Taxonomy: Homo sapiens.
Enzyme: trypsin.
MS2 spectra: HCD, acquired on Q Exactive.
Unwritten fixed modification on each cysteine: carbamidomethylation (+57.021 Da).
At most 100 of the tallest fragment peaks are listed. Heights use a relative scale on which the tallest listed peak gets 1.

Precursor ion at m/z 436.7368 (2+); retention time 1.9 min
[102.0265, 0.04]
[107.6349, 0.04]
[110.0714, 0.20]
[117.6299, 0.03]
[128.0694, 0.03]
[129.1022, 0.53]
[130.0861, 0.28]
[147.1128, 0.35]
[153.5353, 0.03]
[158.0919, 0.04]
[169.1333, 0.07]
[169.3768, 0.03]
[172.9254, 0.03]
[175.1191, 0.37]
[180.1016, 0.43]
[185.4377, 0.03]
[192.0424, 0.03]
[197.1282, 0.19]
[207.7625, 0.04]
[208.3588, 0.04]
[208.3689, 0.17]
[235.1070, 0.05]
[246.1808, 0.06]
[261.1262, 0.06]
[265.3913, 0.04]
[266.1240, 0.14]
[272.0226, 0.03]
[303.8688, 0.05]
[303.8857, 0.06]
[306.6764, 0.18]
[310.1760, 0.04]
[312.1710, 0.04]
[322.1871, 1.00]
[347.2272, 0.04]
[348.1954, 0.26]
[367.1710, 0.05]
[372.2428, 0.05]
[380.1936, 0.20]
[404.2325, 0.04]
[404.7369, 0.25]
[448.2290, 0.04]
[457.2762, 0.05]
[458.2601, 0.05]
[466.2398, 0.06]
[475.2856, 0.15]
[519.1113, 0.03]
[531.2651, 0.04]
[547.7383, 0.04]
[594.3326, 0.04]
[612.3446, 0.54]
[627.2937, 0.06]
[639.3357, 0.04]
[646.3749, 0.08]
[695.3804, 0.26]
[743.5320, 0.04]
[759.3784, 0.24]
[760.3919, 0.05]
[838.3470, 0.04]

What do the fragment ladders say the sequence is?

Charge 2+ and m/z 436.7368 put the neutral mass of the precursor at 871.459 Da.

y-ion ladder, read starting at the C-terminus, from H2O plus a proton (19.018):
y1 147.1128: +128.0950 = K
y2 246.1808: +99.0680 = V
y3 347.2272: +101.0464 = T
y4 475.2856: +128.0584 = Q
y5 612.3446: +137.0590 = H
y6 759.3784: +147.0338 = M(+15.99)
The last y ion falls 113.09 short of MH+, which corresponds to L/I

b ladder from the N-terminus, baseline proton = 1.007:
b2 261.1262: +260.1189 = a mass that would fit L/I + M(+15.99), or P + Y
b ion 627.2937: +366.1675 = a stretch of undetermined residues
Difference between MH+ less water and the last b ion: 227.16 = a mass that would fit K + V

The peptide that matches is IM(ox)HQTVK, with a calculated mass of 871.459 Da. The ladders do not distinguish L from I.

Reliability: 99%
What each peak is:
147.1128: y1
246.1808: y2
347.2272: y3
475.2856: y4
612.3446: y5
306.6764: y5^2
759.3784: y6
380.1936: y6^2
261.1262: b2
627.2937: b5
129.1022: y1-H2O
130.0861: y1-NH3
457.2762: y4-H2O
458.2601: y4-NH3
594.3326: y5-H2O
695.3804: y6-CH4SO
348.1954: y6-CH4SO^2
197.1282: b2-CH4SO
404.7369: p-CH4SO^2
367.1710: HQT internal
466.2398: HQTV internal
110.0714: immonium H